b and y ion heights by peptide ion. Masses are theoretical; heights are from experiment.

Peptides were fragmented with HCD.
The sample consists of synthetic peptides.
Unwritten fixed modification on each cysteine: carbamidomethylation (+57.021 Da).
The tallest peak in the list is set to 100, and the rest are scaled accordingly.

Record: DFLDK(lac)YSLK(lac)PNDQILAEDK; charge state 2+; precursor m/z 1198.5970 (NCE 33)
<peaks>
147.113|9 (y1)
262.140|17 (y2)
263.103|31 (b2)
376.187|9 (b3)
391.182|5 (y3)
462.219|16 (y4)
491.214|13 (b4)
575.304|23 (y5)
688.388|9 (y6)
691.330|15 (b5)
816.446|9 (y7)
854.393|10 (b6)
931.473|5 (y8)
1045.516|5 (y9)
1125.544|6 (b18++)
1142.569|100 (y10)
1254.625|4 (b9)
1342.685|23 (y11)
1455.769|6 (y12)
1542.801|13 (y13)
1705.864|5 (y14)
</peaks>

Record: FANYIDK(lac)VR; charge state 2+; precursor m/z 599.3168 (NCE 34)
<peaks>
175.119|31 (y1)
219.113|40 (b2)
274.187|8 (y2)
333.156|32 (b3)
351.711|1 (y5++)
474.303|42 (y3)
496.219|5 (b4)
589.330|92 (y4)
702.414|100 (y5)
865.478|60 (y6)
979.521|86 (y7)
1050.558|27 (y8)
</peaks>

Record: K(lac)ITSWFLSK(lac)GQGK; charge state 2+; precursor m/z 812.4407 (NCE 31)
<peaks>
147.113|52 (y1)
314.207|100 (b2)
389.214|33 (y4)
395.227|4 (y7++)
415.255|55 (b3)
502.287|10 (b4)
518.279|13 (b8++)
561.801|3 (y9++)
605.317|5 (y10++)
676.362|62 (y6)
739.388|1 (b12++)
789.446|53 (y7)
835.435|12 (b6)
936.515|40 (y8)
1122.594|26 (y9)
1209.626|29 (y10)
1292.688|6 (b10)
1310.674|52 (y11)
1423.758|3 (y12)
</peaks>

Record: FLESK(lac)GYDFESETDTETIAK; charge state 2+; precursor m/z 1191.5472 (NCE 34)
<peaks>
147.113|31 (y1)
218.150|63 (y2)
261.160|100 (b2)
331.234|22 (y3)
390.202|23 (b3)
432.282|41 (y4)
561.324|18 (y5)
662.372|34 (y6)
878.447|29 (y8)
1094.521|28 (y10)
</peaks>

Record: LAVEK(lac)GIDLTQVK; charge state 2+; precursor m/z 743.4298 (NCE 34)
<peaks>
147.113|12 (y1)
185.128|64 (b2)
246.181|9 (y2)
284.197|17 (b3)
374.240|11 (y3)
413.239|6 (b4)
475.287|26 (y4)
537.314|6 (y9++)
588.372|19 (y5)
601.835|2 (y10++)
613.356|3 (b5)
670.377|3 (b6)
703.398|33 (y6)
783.461|2 (b7)
816.483|14 (y7)
873.504|100 (y8)
1073.620|43 (y9)
1202.663|29 (y10)
1301.731|12 (y11)
1372.768|5 (y12)
</peaks>

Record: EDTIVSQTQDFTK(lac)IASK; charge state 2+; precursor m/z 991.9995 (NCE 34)
<peaks>
147.113|27 (y1)
234.145|33 (y2)
245.077|43 (b2)
305.182|47 (y3)
346.124|100 (b3)
418.266|27 (y4)
459.209|21 (b4)
618.382|25 (y5)
719.430|16 (y6)
866.498|19 (y7)
875.431|5 (b15++)
981.525|22 (y8)
1109.584|8 (y9)
1210.631|25 (y10)
1425.722|46 (y12)
1524.790|18 (y13)
</peaks>

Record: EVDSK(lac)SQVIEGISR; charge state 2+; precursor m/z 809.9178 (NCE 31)
<peaks>
175.119|45 (y1)
229.118|15 (b2)
262.151|30 (y2)
375.235|21 (y3)
432.257|52 (y4)
451.259|3 (y8++)
561.299|49 (y5)
594.833|3 (y10++)
631.293|6 (b5)
674.383|77 (y6)
745.396|1 (y13++)
773.452|51 (y7)
901.510|29 (y8)
945.452|1 (b8)
988.542|100 (y9)
1058.536|1 (b9)
1188.658|10 (y10)
1275.690|20 (y11)
1390.717|17 (y12)
</peaks>

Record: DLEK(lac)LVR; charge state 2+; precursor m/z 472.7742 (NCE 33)
<peaks>
175.119|36 (y1)
229.118|21 (b2)
274.187|23 (y2)
294.197|2 (y4++)
358.161|2 (b3)
358.719|1 (y5++)
387.271|35 (y3)
415.261|2 (y6++)
558.277|2 (b4)
587.388|53 (y4)
716.430|100 (y5)
829.514|1 (y6)
</peaks>

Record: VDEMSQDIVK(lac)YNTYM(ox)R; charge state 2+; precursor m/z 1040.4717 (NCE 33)
<peaks>
175.119|24 (y1)
215.103|70 (b2)
322.154|11 (y2)
344.145|100 (b3)
475.186|11 (b4)
485.218|14 (y3)
562.218|8 (b5)
586.265|20 (y4)
690.276|5 (b6)
700.308|40 (y5)
805.303|26 (b7)
863.372|67 (y6)
918.387|11 (b8)
1063.488|83 (y7)
1162.556|61 (y8)
1275.640|23 (y9)
1390.667|30 (y10)
1518.726|11 (y11)
1605.758|19 (y12)
1736.798|4 (y13)
</peaks>

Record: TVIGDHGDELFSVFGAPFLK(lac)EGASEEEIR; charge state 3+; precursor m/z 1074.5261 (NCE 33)
<peaks>
175.119|100 (y1)
201.123|12 (b2)
288.203|28 (y2)
314.207|13 (b3)
371.229|18 (b4)
417.204|21 (y7++)
1093.044|22 (y19++)
1102.057|37 (b20++)
1214.108|10 (y21++)
1230.608|37 (b23++)
1271.590|9 (b12)
1271.621|9 (y22++)
1332.664|21 (y11)
1370.659|15 (b13)
1403.166|36 (b26++)
1426.175|47 (y25++)
1479.733|16 (y12)
</peaks>

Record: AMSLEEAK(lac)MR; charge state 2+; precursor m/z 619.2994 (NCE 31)
<peaks>
175.119|100 (y1)
203.085|20 (b2)
290.117|12 (b3)
306.159|3 (y2)
403.201|21 (b4)
418.203|9 (y6++)
506.276|10 (y3)
518.261|2 (y8++)
532.244|32 (b5)
577.313|36 (y4)
661.286|1 (b6)
706.355|11 (y5)
835.398|33 (y6)
948.482|9 (y7)
1035.514|21 (y8)
1166.554|2 (y9)
</peaks>

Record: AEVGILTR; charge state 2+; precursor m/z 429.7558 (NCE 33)
<peaks>
175.119|18 (y1)
201.087|51 (b2)
251.671|1 (y4++)
276.167|7 (y2)
300.155|6 (b3)
329.716|1 (y6++)
357.177|3 (b4)
389.251|25 (y3)
502.335|11 (y4)
559.356|100 (y5)
658.425|76 (y6)
787.467|4 (y7)
</peaks>

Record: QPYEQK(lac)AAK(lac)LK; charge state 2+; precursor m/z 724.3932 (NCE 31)
<peaks>
147.113|78 (y1)
226.119|13 (b2)
260.197|78 (y2)
401.755|5 (y6++)
459.222|2 (b7++)
460.313|38 (y3)
531.350|64 (y4)
602.387|100 (y5)
646.283|6 (b5)
802.503|80 (y6)
917.436|2 (b7)
930.562|36 (y7)
1059.604|14 (y8)
1222.668|24 (y9)
1301.674|2 (b10)
1319.721|1 (y10)
</peaks>

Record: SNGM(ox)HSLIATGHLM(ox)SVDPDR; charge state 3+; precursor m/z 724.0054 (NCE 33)
<peaks>
175.119|29 (y1)
202.082|4 (b2)
259.104|9 (b3)
387.199|100 (y3)
406.139|3 (b4)
502.226|5 (y4)
543.198|3 (b5)
543.256|7 (y9++)
571.767|3 (y10++)
601.294|4 (y5)
611.785|13 (b12++)
622.290|4 (y11++)
630.230|4 (b6)
657.809|4 (y12++)
668.327|5 (b13++)
688.326|15 (y6)
714.351|4 (y13++)
741.845|3 (b14++)
743.314|5 (b7)
770.893|5 (y14++)
814.409|7 (y15++)
835.361|13 (y7)
856.398|6 (b8)
882.939|5 (y16++)
892.409|7 (b17++)
927.435|4 (b9)
948.445|11 (y8)
1028.483|2 (b10)
1085.504|8 (y9)
1142.526|3 (y10)
1222.563|2 (b12)
1243.574|2 (y11)
1314.611|3 (y12)
</peaks>